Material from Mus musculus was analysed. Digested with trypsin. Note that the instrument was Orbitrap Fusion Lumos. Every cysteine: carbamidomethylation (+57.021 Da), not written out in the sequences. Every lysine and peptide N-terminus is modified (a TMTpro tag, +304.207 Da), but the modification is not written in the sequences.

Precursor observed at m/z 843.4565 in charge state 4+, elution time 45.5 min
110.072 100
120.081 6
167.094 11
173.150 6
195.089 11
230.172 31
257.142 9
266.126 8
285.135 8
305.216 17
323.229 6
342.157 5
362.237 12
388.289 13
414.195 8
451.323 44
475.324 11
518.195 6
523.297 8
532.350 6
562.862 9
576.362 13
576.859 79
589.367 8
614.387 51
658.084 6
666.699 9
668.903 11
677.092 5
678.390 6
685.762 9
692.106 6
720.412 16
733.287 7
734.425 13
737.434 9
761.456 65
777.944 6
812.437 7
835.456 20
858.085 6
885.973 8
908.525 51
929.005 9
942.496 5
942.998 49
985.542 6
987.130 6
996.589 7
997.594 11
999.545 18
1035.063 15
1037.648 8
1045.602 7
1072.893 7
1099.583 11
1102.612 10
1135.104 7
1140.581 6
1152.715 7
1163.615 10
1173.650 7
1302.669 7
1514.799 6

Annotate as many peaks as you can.
- imm H, 110.072
- imm F, 120.081
- internal GH-CO, 167.094
- internal GH, 195.089
- internal HF-CO, 257.142
- internal AGH, 266.126
- internal HF, 285.135
- whole tag, 305.216
- internal GHF, 342.157
- b1, 362.237
- y1, 451.323
- b2, 475.324
- internal PSMSD, 518.195
- y5++, 523.297
- b3, 532.350
- b6++, 576.859
- b4, 589.367
- y2, 614.387
- b8++, 668.903
- b5, 720.412
- b9++, 734.425
- y3, 761.456
- b10++, 777.944
- b11++, 835.456
- b12++, 885.973
- y4, 908.525
- b13++, 942.998
- b14++, 999.545
- b15++, 1035.063
- b16++, 1099.583
- y6, 1102.612
- b17++, 1135.104
- b6, 1152.715
- b18++, 1163.615
- y7, 1173.650

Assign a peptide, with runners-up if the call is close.
GIGGMKPSMSDTNLAEAGHFFYK (prob. 99%)

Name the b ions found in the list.
b1, b2, b3, b4, b5, b6, b8, b9, b10, b11, b12, b13, b14, b15, b16, b17 and b18.

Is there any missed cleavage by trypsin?
No missed cleavages.

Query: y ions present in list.
y1, y2, y3, y4, y5, y6 and y7.